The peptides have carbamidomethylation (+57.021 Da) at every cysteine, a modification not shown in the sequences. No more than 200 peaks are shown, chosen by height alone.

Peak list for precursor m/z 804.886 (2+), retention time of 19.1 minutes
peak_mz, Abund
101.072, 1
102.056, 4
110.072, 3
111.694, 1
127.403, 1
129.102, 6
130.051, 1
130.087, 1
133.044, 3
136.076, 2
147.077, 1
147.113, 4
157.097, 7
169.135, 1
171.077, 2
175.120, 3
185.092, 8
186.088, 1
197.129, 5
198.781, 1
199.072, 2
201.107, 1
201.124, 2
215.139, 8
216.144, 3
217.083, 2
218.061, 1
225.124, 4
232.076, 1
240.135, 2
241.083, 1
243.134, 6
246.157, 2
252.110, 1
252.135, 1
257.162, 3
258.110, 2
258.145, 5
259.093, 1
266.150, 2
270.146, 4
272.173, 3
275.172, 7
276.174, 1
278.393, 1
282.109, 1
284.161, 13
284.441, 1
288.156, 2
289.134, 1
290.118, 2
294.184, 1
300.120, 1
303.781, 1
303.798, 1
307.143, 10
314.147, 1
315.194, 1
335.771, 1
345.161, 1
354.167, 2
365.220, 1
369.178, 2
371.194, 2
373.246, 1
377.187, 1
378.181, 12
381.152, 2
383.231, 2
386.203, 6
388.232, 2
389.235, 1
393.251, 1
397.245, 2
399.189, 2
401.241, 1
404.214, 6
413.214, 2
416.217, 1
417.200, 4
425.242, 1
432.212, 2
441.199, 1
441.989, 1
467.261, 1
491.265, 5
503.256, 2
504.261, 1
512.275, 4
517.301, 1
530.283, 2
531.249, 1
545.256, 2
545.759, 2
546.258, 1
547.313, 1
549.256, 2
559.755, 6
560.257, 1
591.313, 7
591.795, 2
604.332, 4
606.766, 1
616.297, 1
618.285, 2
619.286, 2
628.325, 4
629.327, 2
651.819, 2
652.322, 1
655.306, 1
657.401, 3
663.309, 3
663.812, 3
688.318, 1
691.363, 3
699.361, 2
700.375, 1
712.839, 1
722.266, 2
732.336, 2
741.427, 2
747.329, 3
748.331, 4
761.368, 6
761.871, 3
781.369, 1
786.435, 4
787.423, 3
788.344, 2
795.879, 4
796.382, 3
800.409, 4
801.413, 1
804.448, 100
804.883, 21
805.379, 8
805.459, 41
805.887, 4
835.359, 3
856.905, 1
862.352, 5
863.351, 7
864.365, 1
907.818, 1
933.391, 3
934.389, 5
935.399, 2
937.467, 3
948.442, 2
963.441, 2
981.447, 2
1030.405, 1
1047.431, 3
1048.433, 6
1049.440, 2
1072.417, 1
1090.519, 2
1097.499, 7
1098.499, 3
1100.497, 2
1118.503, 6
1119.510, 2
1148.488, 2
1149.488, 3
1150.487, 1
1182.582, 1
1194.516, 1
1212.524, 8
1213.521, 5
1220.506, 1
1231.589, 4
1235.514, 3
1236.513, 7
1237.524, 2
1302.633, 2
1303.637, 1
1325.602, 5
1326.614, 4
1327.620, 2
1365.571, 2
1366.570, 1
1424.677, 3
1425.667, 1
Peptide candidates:
1. SPVLDCHTAHIACK, probability 99%
Bond coverage: 13 of 13
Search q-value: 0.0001
Protein match: Elongation factor 1-alpha (LOC116294151, A0A6P8HMH9)
Location: 367-380
Annotation: imm H = 110.072, y1-H2O = 129.102, y1-NH3 = 130.087, imm C(cam) = 133.044, y1 = 147.113, a2 = 157.097, int PV-CO = 169.135, b2 = 185.092, int PV = 197.129, int AC = 232.076, b3-H2O = 266.150, b3 = 284.161, y2-H2O = 289.134, y2-NH3 = 290.118, y2 = 307.143, int IAC = 345.161, y3 = 378.181, b4 = 397.245, int PVLD = 425.242, y4 = 491.265, b5 = 512.275, y9^2 = 549.256, b10^2 = 559.755, b10^2 13C = 560.257, y10^2 = 606.766, b11^2 = 616.297, y5 = 628.325, y5 13C = 629.327, b12^2 = 651.819, b12^2 13C = 652.322, y11^2 = 663.309, y11^2 13C = 663.812, y6 = 699.361, y12^2 = 712.839, y13^2 = 761.368, y13^2 13C = 761.871, precursor-H2O^2 = 795.879, precursor-H2O^2 13C = 796.382, y7 = 800.409, y7 13C = 801.413, precursor^2 = 804.883, precursor^2 13C = 805.379, precursor^2 13C2 = 805.887, y8 = 937.467, b9-H2O = 963.441, b9 = 981.447, y9 = 1097.499, y9 13C = 1098.499, b10-H2O = 1100.497, b10 = 1118.503, b10 13C = 1119.510, y10-H2O = 1194.516, y10 = 1212.524, y10 13C = 1213.521, b11 = 1231.589, b12 = 1302.633, b12 13C = 1303.637, y11 = 1325.602, y11 13C = 1326.614, y11 13C2 = 1327.620, y12 = 1424.677

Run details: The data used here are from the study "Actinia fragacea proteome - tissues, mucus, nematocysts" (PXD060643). Organism(s): Actinia fragacea. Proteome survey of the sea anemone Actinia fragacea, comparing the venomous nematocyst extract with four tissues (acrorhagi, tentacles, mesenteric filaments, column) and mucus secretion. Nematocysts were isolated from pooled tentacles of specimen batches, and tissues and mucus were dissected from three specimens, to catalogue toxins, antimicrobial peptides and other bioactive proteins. Recorded for this sample: extract: SDT buffer protein extract, trypsin digest. The digest was prepared with trypsin. Spectra from Q Exactive HF, fragmentation method HCD.